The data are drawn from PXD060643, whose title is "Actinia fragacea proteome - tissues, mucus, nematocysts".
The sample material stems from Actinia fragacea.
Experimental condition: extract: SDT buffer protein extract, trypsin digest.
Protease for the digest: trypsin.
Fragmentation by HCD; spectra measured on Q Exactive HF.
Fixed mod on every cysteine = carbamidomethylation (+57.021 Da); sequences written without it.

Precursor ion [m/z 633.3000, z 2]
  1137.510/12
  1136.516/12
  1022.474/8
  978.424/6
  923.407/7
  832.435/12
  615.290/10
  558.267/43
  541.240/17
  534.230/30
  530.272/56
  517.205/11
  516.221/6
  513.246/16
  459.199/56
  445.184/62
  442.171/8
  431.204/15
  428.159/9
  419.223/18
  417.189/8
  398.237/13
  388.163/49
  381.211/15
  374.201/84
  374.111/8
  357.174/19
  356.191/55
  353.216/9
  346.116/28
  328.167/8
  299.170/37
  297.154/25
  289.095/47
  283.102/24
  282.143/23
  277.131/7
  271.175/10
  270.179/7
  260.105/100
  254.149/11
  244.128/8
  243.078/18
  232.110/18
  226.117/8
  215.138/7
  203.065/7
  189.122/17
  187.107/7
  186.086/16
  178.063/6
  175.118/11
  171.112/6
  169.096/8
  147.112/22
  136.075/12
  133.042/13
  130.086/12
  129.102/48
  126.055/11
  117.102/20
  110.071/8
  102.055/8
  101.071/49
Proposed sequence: KDVDQFDEAAK
Certainty: 90%
Other candidates: none close
Modified residues: none | Share of listed intensity explained: 14% | From protein: X-ray repair cross-complementing protein 5 (LOC116290096, A0A6P8H938) | Location: 617-627 | Neutral mass: 1264.585 Da
Peak assignments:
  1137.510/12 y10
  1136.516/12 ?
  1022.474/8 y9
  978.424/6 ?
  923.407/7 y8
  832.435/12 ?
  615.290/10 ?
  558.267/43 ?
  541.240/17 ?
  534.230/30 ?
  530.272/56 ?
  517.205/11 ?
  516.221/6 ?
  513.246/16 ?
  459.199/56 ?
  445.184/62 ?
  442.171/8 ?
  431.204/15 ?
  428.159/9 ?
  419.223/18 ?
  417.189/8 ?
  398.237/13 ?
  388.163/49 ?
  381.211/15 ?
  374.201/84 ?
  374.111/8 ?
  357.174/19 ?
  356.191/55 ?
  353.216/9 ?
  346.116/28 ?
  328.167/8 ?
  299.170/37 ?
  297.154/25 ?
  289.095/47 ?
  283.102/24 ?
  282.143/23 ?
  277.131/7 ?
  271.175/10 y3-H2O
  270.179/7 ?
  260.105/100 ?
  254.149/11 ?
  244.128/8 b2
  243.078/18 ?
  232.110/18 ?
  226.117/8 b2-H2O
  215.138/7 ?
  203.065/7 ?
  189.122/17 ?
  187.107/7 ?
  186.086/16 ?
  178.063/6 ?
  175.118/11 ?
  171.112/6 ?
  169.096/8 ?
  147.112/22 y1
  136.075/12 ?
  133.042/13 ?
  130.086/12 y1-NH3
  129.102/48 y1-H2O
  126.055/11 ?
  117.102/20 ?
  110.071/8 ?
  102.055/8 Imm-E
  101.071/49 Imm-Q